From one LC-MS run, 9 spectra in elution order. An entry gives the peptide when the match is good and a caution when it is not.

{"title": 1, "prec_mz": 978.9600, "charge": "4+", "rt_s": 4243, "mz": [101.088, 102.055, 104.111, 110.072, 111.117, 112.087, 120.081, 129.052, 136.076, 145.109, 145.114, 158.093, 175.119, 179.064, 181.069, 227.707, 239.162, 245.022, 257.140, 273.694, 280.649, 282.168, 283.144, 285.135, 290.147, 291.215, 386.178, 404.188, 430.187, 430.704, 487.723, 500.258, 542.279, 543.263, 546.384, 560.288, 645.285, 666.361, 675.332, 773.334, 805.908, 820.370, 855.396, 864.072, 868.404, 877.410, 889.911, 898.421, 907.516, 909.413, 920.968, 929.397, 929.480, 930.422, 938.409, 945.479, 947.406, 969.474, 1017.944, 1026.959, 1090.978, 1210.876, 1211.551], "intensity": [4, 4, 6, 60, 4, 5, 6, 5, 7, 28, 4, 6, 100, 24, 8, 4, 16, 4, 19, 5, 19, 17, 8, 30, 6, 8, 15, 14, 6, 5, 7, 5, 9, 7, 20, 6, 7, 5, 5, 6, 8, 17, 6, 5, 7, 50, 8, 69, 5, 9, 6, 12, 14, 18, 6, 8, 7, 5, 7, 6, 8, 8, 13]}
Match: [+144.1021]-HFYTFTNEHHK[+144.1021]ETYIEQEQGENANDRNDR at M+2 - medium / [+144.1021]-HFYTFTN[+0.9840]EHHK[+144.1021]ETYIEQEQGENANDRNDR at M+1 - very low
Fragment ions for the leading candidate: 175.119 y1 +R | 290.147 y2 +D | 404.188 y3 +N | 560.288 y4 +R | 280.649 y4++ | 430.704 y7++ +AND | 487.723 y8++ +N | 430.187 y11+++ +QGE | 773.334 y13++ +QE | 1090.978 y18++ | 864.072 y20+++ +HK[+144.1021] | 282.168 b1 +[+144.1021]-H | 158.093 y1-NH3 | 386.178 y3-H2O | 542.279 y4-H2O | 543.263 y4-NH3 | 1017.944 y17-NH3++ | 675.332 b4-H2O | 666.361 internal-K[+144.1021]ETY | 102.055 imm(E) | 110.072 imm(H) | 112.087 imm(R-NH3) | 120.081 imm(F) | 136.076 imm(Y) | 145.109 tag ion

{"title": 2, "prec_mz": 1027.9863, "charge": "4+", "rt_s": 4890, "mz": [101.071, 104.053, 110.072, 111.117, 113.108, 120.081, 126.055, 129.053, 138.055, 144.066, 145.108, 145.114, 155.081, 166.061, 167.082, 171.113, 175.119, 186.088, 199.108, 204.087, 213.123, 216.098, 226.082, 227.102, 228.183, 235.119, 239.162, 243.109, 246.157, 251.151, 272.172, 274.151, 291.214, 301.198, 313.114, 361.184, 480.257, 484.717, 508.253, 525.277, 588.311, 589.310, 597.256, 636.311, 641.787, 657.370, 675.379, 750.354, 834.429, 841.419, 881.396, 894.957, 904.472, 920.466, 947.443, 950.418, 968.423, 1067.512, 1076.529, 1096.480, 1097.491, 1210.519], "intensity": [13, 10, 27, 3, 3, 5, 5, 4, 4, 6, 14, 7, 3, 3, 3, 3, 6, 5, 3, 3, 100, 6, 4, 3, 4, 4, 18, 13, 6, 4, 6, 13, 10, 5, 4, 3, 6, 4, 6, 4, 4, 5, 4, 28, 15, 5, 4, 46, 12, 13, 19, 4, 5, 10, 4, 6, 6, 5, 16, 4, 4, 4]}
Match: [+144.1021]-ESFQNMSQNASSTANIHPHK[+144.1021]QSES[+79.9663]PDTK[+144.1021]AETPP at M+1 - very low / [+144.1021]-ESFQNMSQNASSTANIHPHK[+144.1021]QSESPDTK[+144.1021]AET[+79.9663]PP at M+1 - very low / [+144.1021]-ESFQNMSQNASSTANIHPHK[+144.1021]QSESPDT[+79.9663]K[+144.1021]AETPP at M+1 - very low / [+144.1021]-ESFQNMSQNASSTANIHPHK[+144.1021]QS[+79.9663]ESPDTK[+144.1021]AETPP at M+1 - very low
Fragment ions for the leading candidate: 213.123 y2 +PP | 274.151 b1 +[+144.1021]-E | 361.184 b2 +S | 508.253 b3 +F | 636.311 b4 +Q | 750.354 b5 +N | 881.396 b6 +M | 968.423 b7 +S | 1096.480 b8 +Q | 1210.519 b9 +N | 950.418 b7-H2O | 246.157 a1 | 480.257 a3 | 171.113 internal-TP-CO | 186.088 internal-NA | 199.108 internal-TP | 216.098 internal-SQ | 235.119 internal-HP | 243.109 internal-QN | 251.151 internal-IH | 657.370 internal-PDTK[+144.1021]A | 101.071 imm(Q) | 104.053 imm(M) | 110.072 imm(H) | 120.081 imm(F) | 145.108 tag ion | 1097.491 b8 isotope

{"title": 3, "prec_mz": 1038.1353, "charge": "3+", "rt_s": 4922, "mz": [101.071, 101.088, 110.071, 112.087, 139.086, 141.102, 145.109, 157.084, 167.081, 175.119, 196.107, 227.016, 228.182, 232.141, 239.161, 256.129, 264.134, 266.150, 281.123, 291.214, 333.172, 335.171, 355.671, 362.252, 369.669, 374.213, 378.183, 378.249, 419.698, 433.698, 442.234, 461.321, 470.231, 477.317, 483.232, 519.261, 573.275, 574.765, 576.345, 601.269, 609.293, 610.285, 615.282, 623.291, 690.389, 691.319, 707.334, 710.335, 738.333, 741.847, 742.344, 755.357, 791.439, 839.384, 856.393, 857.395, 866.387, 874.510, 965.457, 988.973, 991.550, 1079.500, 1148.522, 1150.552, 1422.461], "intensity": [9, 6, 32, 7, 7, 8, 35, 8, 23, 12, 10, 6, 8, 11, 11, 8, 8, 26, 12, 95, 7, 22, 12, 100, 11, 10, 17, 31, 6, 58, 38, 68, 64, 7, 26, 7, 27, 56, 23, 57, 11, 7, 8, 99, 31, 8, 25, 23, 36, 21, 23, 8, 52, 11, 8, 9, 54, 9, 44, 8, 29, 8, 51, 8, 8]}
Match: [+144.1021]-GMHMHQVGGS[+79.9663]PPASSTSSC[+57.0215]SLTNDVAK[+144.1021] at M+1 - high
Fragment ions: 291.214 y1 +K[+144.1021] | 362.252 y2 +A | 461.321 y3 +V | 576.345 y4 +D | 690.389 y5 +N | 791.439 y6 +T | 991.550 y8 +SL | 333.172 b2 +[+144.1021]-GM | 470.231 b3 +H | 601.269 b4 +M | 738.333 b5 +H | 369.669 b5++ | 866.387 b6 +Q | 433.698 b6++ | 965.457 b7 +V | 483.232 b7++ | 1079.500 b9 +GG | 1148.522 b10-H3PO4 | 574.765 b10-H3PO4++ | 623.291 b11-H3PO4++ | 707.334 b13-H3PO4++ | 442.234 a3 | 573.275 a4 | 710.335 a5 | 256.129 internal-PAS | 266.150 internal-PPA | 101.071 imm(Q) | 110.071 imm(H) | 145.109 tag ion

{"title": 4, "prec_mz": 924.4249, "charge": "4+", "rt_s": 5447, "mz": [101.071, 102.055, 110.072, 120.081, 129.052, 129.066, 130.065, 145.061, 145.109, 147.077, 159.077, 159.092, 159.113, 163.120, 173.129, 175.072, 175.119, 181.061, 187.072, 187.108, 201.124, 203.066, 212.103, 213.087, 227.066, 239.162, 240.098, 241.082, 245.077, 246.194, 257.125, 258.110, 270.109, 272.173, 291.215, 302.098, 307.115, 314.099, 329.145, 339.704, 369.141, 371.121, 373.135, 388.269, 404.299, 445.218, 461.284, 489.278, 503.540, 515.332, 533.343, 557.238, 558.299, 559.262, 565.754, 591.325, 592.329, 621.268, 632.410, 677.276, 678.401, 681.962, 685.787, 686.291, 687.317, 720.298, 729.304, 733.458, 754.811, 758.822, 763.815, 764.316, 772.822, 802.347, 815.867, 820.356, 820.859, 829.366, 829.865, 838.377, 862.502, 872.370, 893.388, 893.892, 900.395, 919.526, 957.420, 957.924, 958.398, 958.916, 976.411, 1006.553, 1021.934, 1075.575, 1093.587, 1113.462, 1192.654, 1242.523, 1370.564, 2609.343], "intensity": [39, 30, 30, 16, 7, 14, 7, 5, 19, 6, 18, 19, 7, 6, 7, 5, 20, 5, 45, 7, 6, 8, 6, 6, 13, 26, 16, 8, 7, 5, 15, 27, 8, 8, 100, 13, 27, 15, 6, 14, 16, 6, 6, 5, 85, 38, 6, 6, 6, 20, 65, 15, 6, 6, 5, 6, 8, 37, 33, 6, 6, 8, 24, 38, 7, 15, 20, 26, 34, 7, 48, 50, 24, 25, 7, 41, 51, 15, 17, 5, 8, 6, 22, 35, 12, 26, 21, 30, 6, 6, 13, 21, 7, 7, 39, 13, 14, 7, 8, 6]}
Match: [+144.1021]-GQDNQDSSHQESSLQQEAGEDSVSSGETVELK[+144.1021] at M+1 - high
Fragment ions: 291.215 y1 +K[+144.1021] | 404.299 y2 +L | 533.343 y3 +E | 632.410 y4 +V | 733.458 y5 +T | 862.502 y6 +E | 919.526 y7 +G | 1006.553 y8 +S | 1093.587 y9 +S | 1192.654 y10 +V | 445.218 b3 +[+144.1021]-GQD | 559.262 b4 +N | 687.317 b5 +Q | 802.347 b6 +D | 976.411 b8 +SS | 1113.462 b9 +H | 557.238 b9++ | 621.268 b10++ +Q | 1370.564 b11 +E | 685.787 b11++ | 729.304 b12++ +S | 772.822 b13++ +S | 829.366 b14++ +L | 893.388 b15++ +Q | 957.420 b16++ +Q | 1021.934 b17++ +E | 515.332 y3-H2O | 1075.575 y9-H2O | 958.398 b8-H2O | 677.276 b11-NH3++ | 720.298 b12-H2O++ | 763.815 b13-H2O++ | 820.356 b14-H2O++ | 1242.523 b22-H2O++ | 129.066 internal-AG | 145.061 internal-SG | 147.077 internal-SS-CO | 159.077 internal-GE-CO | 159.113 internal-SV-CO | 173.129 internal-SL-CO | 175.072 internal-SS | 187.072 internal-GE | 187.108 internal-SV | 201.124 internal-SL | 203.066 internal-DS | 227.066 internal-ED-H2O | 240.098 internal-QE-H2O | 245.077 internal-ED | 257.125 internal-QQ | 258.110 internal-QE | 302.098 internal-GED | 329.145 internal-QEA | 373.135 internal-AGED | 101.071 imm(Q) | 102.055 imm(E) | 110.072 imm(H) | 145.109 tag ion | 686.291 b11++ isotope | 764.316 b13-H2O++ isotope | 820.859 b14-H2O++ isotope | 829.865 b14++ isotope | 893.892 b15++ isotope | 957.924 b16++ isotope

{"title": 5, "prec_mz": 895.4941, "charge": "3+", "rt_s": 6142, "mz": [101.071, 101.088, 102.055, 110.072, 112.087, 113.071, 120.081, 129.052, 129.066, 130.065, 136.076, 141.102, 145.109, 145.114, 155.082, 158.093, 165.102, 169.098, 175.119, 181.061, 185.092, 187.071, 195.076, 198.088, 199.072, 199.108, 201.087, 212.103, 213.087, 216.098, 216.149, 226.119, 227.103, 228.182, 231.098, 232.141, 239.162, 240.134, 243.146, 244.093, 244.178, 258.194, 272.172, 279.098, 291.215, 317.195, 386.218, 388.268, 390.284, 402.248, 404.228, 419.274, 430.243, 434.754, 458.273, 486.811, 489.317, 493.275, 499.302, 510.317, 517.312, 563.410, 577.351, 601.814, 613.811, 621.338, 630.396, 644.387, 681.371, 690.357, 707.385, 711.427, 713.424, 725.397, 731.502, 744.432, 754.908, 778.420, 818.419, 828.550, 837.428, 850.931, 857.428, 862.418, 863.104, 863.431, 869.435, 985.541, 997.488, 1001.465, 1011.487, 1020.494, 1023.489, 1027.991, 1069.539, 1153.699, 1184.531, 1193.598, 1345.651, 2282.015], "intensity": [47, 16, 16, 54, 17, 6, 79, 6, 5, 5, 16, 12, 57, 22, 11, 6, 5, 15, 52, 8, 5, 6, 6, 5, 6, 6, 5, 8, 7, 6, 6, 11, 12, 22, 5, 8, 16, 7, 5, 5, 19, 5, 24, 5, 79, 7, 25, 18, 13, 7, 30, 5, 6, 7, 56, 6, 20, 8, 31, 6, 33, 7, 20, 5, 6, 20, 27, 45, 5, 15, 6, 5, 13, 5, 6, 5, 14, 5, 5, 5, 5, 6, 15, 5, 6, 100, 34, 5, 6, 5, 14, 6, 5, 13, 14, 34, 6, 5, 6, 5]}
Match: [+144.1021]-ATSLLTQSGLASSAPAK[+144.1021]S[+79.9663]PGAQK[+144.1021] at M+1 - medium / [+144.1021]-ATSLLT[+79.9663]QSGLASSAPAK[+144.1021]SPGAQK[+144.1021] at M+1 - very low / [+144.1021]-ATSLLTQS[+79.9663]GLASSAPAK[+144.1021]SPGAQK[+144.1021] at M+1 - very low
Fragment ions for the leading candidate: 291.215 y1 +K[+144.1021] | 419.274 y2 +Q | 644.387 y5 +PGA | 216.149 b1 +[+144.1021]-A | 317.195 b2 +T | 404.228 b3 +S | 517.312 b4 +L | 630.396 b5 +L | 402.248 y2-NH3 | 1153.699 y9-H3PO4 | 577.351 y9-H3PO4++ | 386.218 b3-H2O | 499.302 b4-H2O | 985.541 b9-H2O | 489.317 a4 | 226.119 internal-PGA | 240.134 internal-APA | 101.071 imm(Q) | 145.109 tag ion

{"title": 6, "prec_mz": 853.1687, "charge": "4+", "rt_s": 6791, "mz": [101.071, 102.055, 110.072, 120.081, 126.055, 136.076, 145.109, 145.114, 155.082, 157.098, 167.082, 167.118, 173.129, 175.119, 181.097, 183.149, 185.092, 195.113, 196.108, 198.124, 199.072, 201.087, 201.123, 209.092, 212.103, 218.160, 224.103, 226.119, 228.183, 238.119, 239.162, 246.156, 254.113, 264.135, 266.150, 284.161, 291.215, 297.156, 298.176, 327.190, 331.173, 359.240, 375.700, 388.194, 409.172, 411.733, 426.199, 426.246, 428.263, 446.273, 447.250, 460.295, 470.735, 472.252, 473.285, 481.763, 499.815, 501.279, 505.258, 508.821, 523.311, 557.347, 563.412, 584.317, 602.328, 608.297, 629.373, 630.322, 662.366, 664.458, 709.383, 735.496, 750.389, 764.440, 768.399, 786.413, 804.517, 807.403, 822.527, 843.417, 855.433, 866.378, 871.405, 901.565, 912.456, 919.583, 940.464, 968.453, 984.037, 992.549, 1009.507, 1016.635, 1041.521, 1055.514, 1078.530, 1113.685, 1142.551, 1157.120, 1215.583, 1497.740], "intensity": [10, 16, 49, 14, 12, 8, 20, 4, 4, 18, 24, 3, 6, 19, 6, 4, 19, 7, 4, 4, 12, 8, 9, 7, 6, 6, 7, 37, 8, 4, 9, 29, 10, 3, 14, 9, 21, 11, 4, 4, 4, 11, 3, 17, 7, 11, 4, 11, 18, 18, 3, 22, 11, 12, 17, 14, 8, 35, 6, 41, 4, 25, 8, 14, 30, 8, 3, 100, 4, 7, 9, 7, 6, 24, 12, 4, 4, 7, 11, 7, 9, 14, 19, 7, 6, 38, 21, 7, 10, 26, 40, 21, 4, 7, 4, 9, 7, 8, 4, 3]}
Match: [+144.1021]-GEGLEPQAESPSVLGTPISTHS[+79.9663]PPSQQPEAR at M+2 - fairly high
Fragment ions: 175.119 y1 +R | 246.156 y2 +A | 472.252 y4 +PE | 912.456 y8 | 1009.507 y9 +P | 505.258 y9++ | 331.173 b2 +[+144.1021]-GE | 388.194 b3 +G | 501.279 b4 +L | 630.322 b5 +E | 855.433 b7 +PQ | 1055.514 b9 +AE | 1142.551 b10 +S | 1078.530 y10-H3PO4 | 1215.583 y11-H3PO4 | 608.297 y11-H3PO4++ | 807.403 y15-H3PO4++ | 473.285 a4 | 602.328 a5 | 266.150 internal-PSV-H2O | 284.161 internal-PSV | 297.156 internal-PQA | 298.176 internal-PIS | 426.199 internal-EPQA | 101.071 imm(Q) | 102.055 imm(E) | 110.072 imm(H) | 145.109 tag ion

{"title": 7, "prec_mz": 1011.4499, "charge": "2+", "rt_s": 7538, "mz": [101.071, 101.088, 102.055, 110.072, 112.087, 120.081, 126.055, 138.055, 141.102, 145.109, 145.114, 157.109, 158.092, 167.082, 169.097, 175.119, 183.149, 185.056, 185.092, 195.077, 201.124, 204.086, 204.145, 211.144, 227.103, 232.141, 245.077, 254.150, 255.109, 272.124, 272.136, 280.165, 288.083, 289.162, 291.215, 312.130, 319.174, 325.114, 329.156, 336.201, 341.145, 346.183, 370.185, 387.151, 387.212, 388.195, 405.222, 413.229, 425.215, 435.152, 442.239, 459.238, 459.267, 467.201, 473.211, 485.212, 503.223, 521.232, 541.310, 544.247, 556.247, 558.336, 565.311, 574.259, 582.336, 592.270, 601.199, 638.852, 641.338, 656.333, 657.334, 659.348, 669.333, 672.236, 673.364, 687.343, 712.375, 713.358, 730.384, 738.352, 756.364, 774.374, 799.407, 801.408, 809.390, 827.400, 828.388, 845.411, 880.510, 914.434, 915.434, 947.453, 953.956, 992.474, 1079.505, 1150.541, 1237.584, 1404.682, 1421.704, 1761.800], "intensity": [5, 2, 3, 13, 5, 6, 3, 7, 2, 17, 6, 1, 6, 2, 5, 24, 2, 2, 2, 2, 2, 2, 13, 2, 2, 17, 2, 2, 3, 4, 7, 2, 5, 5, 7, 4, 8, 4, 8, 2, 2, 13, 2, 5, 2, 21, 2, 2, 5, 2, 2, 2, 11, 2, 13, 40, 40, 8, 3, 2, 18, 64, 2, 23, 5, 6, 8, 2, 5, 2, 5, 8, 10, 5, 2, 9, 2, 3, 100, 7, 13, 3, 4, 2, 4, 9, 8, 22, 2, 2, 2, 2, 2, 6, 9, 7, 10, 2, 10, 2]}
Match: [+144.1021]-SSSDALS[+79.9663]ASFN[+0.9840]GDVLGNR - fairly high
Fragment ions: 175.119 y1 +R | 289.162 y2 +N | 346.183 y3 +G | 459.267 y4 +L | 558.336 y5 +V | 673.364 y6 +D | 730.384 y7 +G | 845.411 y8 +N[+0.9840] | 992.474 y9 +F | 1079.505 y10 +S | 1150.541 y11 +A | 232.141 b1 +[+144.1021]-S | 319.174 b2 +S | 521.232 b4 +SD | 592.270 b5 +A | 157.109 y1-H2O | 158.092 y1-NH3 | 272.136 y2-NH3 | 329.156 y3-NH3 | 442.239 y4-NH3 | 541.310 y5-NH3 | 656.333 y6-NH3 | 712.375 y7-H2O | 713.358 y7-NH3 | 827.400 y8-H2O | 828.388 y8-NH3 | 388.195 b3-H2O | 503.223 b4-H2O | 574.259 b5-H2O | 687.343 b6-H2O | 774.374 b7-H3PO4 | 204.145 a1 | 272.124 internal-GDV | 288.083 internal-N[+0.9840]GD | 387.151 internal-N[+0.9840]GDV | 435.152 internal-FN[+0.9840]GD | 112.087 imm(R-NH3) | 120.081 imm(F) | 145.109 tag ion

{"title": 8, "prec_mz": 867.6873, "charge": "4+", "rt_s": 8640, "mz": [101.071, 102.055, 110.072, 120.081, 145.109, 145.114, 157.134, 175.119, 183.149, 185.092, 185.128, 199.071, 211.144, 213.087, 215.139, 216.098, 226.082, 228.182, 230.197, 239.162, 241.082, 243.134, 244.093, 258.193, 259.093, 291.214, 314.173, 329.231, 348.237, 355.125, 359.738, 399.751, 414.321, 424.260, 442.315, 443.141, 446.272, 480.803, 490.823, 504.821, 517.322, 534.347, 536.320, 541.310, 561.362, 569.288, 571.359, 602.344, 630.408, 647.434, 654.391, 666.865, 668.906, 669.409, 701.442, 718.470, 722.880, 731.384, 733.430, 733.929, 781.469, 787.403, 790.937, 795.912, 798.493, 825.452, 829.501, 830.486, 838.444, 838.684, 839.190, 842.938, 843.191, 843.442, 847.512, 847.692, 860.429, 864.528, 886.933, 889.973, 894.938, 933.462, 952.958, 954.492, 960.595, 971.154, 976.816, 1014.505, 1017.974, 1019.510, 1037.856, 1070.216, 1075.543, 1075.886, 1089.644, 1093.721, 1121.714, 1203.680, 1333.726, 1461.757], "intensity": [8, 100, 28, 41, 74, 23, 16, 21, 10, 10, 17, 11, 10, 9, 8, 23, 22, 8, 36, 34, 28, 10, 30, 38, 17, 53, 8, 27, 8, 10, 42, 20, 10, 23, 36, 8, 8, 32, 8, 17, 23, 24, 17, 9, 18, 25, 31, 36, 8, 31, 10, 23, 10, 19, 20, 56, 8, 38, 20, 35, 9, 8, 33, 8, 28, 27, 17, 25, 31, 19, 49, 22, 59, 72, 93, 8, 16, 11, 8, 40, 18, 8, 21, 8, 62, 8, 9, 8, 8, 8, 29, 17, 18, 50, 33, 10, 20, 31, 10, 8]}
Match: [+144.1021]-LALEARPLLSQEDS[+79.9663]EEEENELEALSRK[+144.1021] at M+1 - high
Fragment ions: 291.214 y1 +K[+144.1021] | 534.347 y3 +SR | 647.434 y4 +L | 718.470 y5 +A | 359.738 y5++ | 847.512 y6 +E | 424.260 y6++ | 960.595 y7 +L | 480.803 y7++ | 1089.644 y8 +E | 1203.680 y9 +N | 602.344 y9++ | 666.865 y10++ +E | 1461.757 y11 +E | 731.384 y11++ | 795.912 y12++ +E | 860.429 y13++ +E | 258.193 b1 +[+144.1021]-L | 329.231 b2 +A | 442.315 b3 +L | 571.359 b4 +E | 798.493 b6 +AR | 399.751 b6++ | 504.821 b8++ +PL | 1121.714 b9 +L | 561.362 b9++ | 668.906 b11++ +SQ | 733.430 b12++ +E | 790.937 b13++ +D | 517.322 y3-NH3 | 630.408 y4-NH3 | 701.442 y5-NH3 | 829.501 y6-H2O | 830.486 y6-NH3 | 536.320 y8-H2O++ | 722.880 y11-NH3++ | 787.403 y12-NH3++ | 894.938 y14-H3PO4++ | 781.469 b6-NH3 | 825.452 b14-H3PO4++ | 889.973 b15-H3PO4++ | 954.492 b16-H3PO4++ | 230.197 a1 | 414.321 a3 | 1093.721 a9 | 842.938 precursor-H3PO4++++ | 157.134 internal-AL-CO | 183.149 internal-PL-CO | 185.128 internal-AL | 211.144 internal-PL | 215.139 internal-LE-CO | 216.098 internal-SQ | 226.082 internal-EN-H2O | 241.082 internal-EE-H2O | 243.134 internal-LE | 244.093 internal-EN | 259.093 internal-EE | 314.173 internal-ALE | 101.071 imm(Q) | 102.055 imm(E) | 145.109 tag ion | 669.409 b11++ isotope | 733.929 b12++ isotope | 843.191 precursor-H3PO4++++ isotope | 843.442 precursor-H3PO4++++ 2nd isotope

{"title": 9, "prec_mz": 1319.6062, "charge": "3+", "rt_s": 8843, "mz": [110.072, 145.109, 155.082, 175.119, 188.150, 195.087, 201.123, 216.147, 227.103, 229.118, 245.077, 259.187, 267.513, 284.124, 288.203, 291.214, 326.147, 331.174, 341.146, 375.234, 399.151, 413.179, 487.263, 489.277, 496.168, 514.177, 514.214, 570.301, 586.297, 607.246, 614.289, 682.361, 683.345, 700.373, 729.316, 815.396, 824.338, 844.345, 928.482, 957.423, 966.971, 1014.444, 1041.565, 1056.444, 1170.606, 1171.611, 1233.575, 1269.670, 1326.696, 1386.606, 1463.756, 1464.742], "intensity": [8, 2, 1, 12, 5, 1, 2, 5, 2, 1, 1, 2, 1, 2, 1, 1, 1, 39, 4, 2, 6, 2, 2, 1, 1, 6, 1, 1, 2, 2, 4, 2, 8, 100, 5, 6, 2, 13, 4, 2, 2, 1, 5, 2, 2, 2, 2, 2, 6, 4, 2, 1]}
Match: [+144.1021]-ADPGEDDLGGTVDIVES[+79.9663]EPENEHGVELLDPNNSIR at M+1 - fairly high
Fragment ions: 175.119 y1 +R | 288.203 y2 +I | 375.234 y3 +S | 489.277 y4 +N | 700.373 y6 +PN | 815.396 y7 +D | 928.482 y8 +L | 1041.565 y9 +L | 1170.606 y10 +E | 1269.670 y11 +V | 1326.696 y12 +G | 1463.756 y13 +H | 966.971 y17++ | 216.147 b1 +[+144.1021]-A | 331.174 b2 +D | 614.289 b5 +PGE | 729.316 b6 +D | 844.345 b7 +D | 957.423 b8 +L | 1014.444 b9 +G | 1386.606 b13 | 586.297 y5-NH3 | 682.361 y6-H2O | 683.345 y6-NH3 | 188.150 a1 | 155.082 internal-PG | 195.087 internal-HG | 201.123 internal-TV | 227.103 internal-EP | 229.118 internal-DL | 245.077 internal-ED | 284.124 internal-PGE | 326.147 internal-PNN | 341.146 internal-PEN | 399.151 internal-DPGE | 413.179 internal-PNNS | 514.177 internal-PGEDD | 607.246 internal-PENEH | 110.072 imm(H) | 145.109 tag ion | 1171.611 y10 isotope

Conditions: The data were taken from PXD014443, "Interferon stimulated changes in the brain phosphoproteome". The specimen is from Mus musculus. The peptides come from proteins digested with trypsin. Instrument = Q Exactive.